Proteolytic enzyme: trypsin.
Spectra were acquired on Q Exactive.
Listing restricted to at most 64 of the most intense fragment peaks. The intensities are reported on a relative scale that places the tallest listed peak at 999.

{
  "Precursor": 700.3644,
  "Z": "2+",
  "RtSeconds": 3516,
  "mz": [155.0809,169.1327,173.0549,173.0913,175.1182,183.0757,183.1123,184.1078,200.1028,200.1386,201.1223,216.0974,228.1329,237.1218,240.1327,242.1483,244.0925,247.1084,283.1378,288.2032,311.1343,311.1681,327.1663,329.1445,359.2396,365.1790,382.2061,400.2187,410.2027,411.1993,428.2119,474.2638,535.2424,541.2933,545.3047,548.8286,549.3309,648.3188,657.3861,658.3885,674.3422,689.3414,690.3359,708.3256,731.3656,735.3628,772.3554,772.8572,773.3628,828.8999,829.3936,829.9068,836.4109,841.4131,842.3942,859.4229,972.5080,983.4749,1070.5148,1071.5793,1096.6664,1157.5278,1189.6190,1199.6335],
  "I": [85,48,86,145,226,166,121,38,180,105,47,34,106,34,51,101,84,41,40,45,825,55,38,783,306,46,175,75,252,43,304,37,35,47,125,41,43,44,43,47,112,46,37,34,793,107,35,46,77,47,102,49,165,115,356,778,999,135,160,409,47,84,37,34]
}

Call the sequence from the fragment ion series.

For the precursor at m/z 700.3644 in charge state 2+, the neutral mass is 1398.714 Da.

For the y series, read from the C-terminus and start from water plus a proton (19.018):
y1 175.1182: +156.1004 = R
y2 288.2032: +113.0850 = L/I
y3 359.2396: +71.0364 = A
y4 474.2638: +115.0242 = D
y5 545.3047: +71.0409 = A
y6 674.3422: +129.0375 = E
y7 731.3656: +57.0234 = G
y8 859.4229: +128.0573 = Q
y9 972.5080: +113.0851 = L/I
y10 1071.5793: +99.0713 = V
y11 1199.6335: +128.0542 = Q
The whole peptide (MH+) lies 200.09 above the last y ion, matching a gap consistent with A + E

b ions read from the N-terminal end; the starting point is a proton (1.007):
b(n) 329.1445: +328.1372 = an unread stretch
b(n) 428.2119: +99.0674 = V
b(n) 541.2933: +113.0814 = L/I

So far the sequence reads [200.09]QVLQGEADALR, with masses in place of the unread parts. Mass does not tell L from I, so L stands for either.

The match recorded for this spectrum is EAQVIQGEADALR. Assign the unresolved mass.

200.09 Da is EA, whose residues add up to 200.080.
The peptide's calculated mass is 1398.710 Da.

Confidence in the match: 99%
Fragment ions: 173.09 -> a2 | 175.12 -> y1 | 183.08 -> b2-H2O | 200.10 -> int(AQ) | 200.14 -> int(QV-CO) | 228.13 -> int(QV) | 242.15 -> int(IQ) | 288.20 -> y2 | 311.13 -> b3-H2O | 329.14 -> b3 | 359.24 -> y3 | 400.22 -> a4 | 410.20 -> b4-H2O | 428.21 -> b4 | 474.26 -> y4 | 541.29 -> b5 | 545.30 -> y5 | 674.34 -> y6 | 731.37 -> y7 | 841.41 -> y8-H2O | 842.39 -> y8-NH3 | 859.42 -> y8 | 972.51 -> y9 | 1071.58 -> y10 | 1199.63 -> y11